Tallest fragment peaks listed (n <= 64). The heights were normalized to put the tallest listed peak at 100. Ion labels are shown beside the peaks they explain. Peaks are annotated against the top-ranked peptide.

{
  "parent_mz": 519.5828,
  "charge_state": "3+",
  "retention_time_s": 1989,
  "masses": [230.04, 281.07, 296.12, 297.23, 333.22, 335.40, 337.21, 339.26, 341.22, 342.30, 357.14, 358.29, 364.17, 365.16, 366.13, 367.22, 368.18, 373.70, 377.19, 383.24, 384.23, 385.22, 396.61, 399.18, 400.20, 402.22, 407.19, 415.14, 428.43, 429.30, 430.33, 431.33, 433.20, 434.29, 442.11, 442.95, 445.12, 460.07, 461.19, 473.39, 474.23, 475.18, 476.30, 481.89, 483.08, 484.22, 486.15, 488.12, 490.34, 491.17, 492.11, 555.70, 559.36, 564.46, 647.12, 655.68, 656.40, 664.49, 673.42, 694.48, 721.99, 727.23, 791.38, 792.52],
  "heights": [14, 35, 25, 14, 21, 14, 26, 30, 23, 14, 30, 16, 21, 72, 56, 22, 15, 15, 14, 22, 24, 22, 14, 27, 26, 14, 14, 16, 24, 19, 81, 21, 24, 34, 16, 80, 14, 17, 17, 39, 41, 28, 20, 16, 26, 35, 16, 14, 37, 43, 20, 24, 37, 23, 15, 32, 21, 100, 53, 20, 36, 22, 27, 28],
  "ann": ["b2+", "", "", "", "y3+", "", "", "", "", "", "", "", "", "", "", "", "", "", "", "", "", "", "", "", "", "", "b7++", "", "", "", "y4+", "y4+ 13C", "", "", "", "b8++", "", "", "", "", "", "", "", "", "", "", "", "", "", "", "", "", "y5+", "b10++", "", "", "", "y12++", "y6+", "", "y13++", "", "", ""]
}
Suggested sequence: NDLHFADANEPVSK (firm)
Molecular formula: C67H101N19O24; Theoretical neutral mass: 1555.7267 Da; Matched intensity: 27%; Cleavages seen: 7 of 13; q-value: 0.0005; From protein: GMP reductase (GMPR, V5BAV1); Order not shown by the fragments: L3-D7, V12-K14

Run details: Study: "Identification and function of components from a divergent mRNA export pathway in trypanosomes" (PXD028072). The sample was obtained from Trypanosoma cruzi Dm28c. Sample conditions: strain: Dm28c; genotype: wild type. The enzyme used for digestion was trypsin. Instrument | LTQ Orbitrap XL ETD. Fragment m/z values are accurate only to about 0.5.